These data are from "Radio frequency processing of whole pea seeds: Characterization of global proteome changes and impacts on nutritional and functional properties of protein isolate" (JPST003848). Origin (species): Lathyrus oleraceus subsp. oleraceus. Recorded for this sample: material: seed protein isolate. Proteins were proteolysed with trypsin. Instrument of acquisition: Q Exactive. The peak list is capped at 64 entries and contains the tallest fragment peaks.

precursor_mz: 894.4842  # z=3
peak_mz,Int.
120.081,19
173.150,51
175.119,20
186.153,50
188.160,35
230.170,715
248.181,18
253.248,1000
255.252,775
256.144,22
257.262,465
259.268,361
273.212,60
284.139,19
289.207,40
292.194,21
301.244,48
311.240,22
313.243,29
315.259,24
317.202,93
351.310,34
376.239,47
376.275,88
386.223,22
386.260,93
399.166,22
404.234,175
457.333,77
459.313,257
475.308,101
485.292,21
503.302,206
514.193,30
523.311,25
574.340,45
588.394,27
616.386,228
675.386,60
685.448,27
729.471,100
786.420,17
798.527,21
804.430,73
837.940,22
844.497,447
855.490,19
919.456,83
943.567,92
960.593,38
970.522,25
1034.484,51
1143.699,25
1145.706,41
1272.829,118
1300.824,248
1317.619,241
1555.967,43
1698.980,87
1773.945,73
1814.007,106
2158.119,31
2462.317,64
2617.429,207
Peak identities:
y1 +K(tmt)	376.275
y2 +M(ox)	523.311
b1 +(tmt)-S	317.202
b2 +S	404.234
b3 +V	503.302
b4 +L	616.386
b5 +L	729.471
b6 +D	844.497
b7 +V	943.567
b8 +K(tmt)	1300.824
b11 +PWD	1698.980
b12 +D	1814.007
y2-CH4SO	459.313
y3-CH4SO	574.340
y4-CH4SO	675.386
y5-CH4SO	804.430
y6-CH4SO	919.456
y7-CH4SO	1034.484
y9-CH4SO	1317.619
y11-CH4SO	1773.945
b2-H2O	386.223
b3-H2O	485.292
a1	289.207
a2	376.239
a3	475.308
a4	588.394
a8	1272.829
int(PWD)	399.166
int(PWDD)	514.193
int(LDVK(tmt))	685.448
tag ion	230.170
Plausible peptides:
  (tmt)-SSVLLDVK(tmt)PWDDETDM(ox)K(tmt): 0.99
Modifications: a TMT 6/10/11-plex tag on the N-terminus, a TMT 6/10/11-plex tag on K8, oxidation on M16 and a TMT 6/10/11-plex tag on K17; Calculated monoisotopic mass: 2680.4238 Da; Neutral mass: 2680.431 Da; Order not fixed by the main ion series: P9-D11, E13-D15